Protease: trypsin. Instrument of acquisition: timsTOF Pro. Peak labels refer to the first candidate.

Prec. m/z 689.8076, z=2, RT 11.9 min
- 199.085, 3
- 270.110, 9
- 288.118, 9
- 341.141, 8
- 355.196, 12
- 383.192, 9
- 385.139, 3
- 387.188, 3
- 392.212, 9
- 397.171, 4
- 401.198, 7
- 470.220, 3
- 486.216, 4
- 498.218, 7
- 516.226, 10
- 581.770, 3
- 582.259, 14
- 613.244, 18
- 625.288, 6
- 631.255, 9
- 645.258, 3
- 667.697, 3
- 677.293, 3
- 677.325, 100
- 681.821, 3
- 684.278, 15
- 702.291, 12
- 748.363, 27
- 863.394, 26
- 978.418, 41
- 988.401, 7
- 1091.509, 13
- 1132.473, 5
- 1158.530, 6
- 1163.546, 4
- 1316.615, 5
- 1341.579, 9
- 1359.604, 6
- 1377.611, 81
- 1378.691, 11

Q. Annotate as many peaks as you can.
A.
  392.21 y4
  677.33 y7
  748.36 y8
  863.39 y9
  978.42 y10
  1091.51 y11
  581.77 y12^2+
  625.29 y13^2+
  288.12 b3
  401.20 b4
  516.23 b5
  631.26 b6
  702.29 b7
  270.11 b3-H2O
  383.19 b4-H2O
  498.22 b5-H2O
  613.24 b6-H2O
  684.28 b7-H2O
  387.19 int SALD

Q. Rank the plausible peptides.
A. ESALDDAPGMSASK
Assignment confidence: 99%